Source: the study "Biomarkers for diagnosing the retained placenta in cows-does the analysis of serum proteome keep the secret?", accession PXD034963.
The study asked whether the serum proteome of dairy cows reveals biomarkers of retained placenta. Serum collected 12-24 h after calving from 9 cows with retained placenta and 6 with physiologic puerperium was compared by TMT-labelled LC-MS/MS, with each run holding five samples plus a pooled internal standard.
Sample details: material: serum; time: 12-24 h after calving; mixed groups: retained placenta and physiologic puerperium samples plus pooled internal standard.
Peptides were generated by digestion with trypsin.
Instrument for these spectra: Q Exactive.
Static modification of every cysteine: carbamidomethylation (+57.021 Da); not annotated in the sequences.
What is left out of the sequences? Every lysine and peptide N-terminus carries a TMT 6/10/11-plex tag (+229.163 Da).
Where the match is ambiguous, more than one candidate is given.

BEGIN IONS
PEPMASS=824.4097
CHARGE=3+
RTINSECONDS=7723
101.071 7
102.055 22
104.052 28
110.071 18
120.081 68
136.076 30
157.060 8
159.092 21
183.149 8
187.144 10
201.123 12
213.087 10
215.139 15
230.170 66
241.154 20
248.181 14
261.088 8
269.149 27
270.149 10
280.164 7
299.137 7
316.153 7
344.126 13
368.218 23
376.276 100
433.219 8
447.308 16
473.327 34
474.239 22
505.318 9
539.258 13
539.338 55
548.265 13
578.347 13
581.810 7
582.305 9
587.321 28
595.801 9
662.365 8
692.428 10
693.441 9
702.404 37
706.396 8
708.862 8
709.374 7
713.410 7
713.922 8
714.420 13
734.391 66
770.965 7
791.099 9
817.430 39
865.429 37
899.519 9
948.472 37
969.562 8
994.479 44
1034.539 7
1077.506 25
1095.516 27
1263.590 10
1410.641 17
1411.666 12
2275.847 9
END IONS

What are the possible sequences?
EDIFMETLSDIMDYYK - 0.99

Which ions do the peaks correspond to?
* 376.28 = y1
* 539.34 = y2
* 702.40 = y3
* 817.43 = y4
* 948.47 = y5
* 1263.59 = y8
* 474.24 = b2
* 587.32 = b3
* 734.39 = b4
* 865.43 = b5
* 994.48 = b6
* 1095.52 = b7
* 1410.64 = b10
* 1077.51 = b7-H2O
* 706.40 = a4
* 187.14 = internal TL-CO
* 201.12 = internal LS
* 215.14 = internal TL
* 261.09 = internal ME
* 102.06 = Imm-E
* 104.05 = Imm-M
* 120.08 = Imm-F
* 136.08 = Imm-Y
* 230.17 = intact tag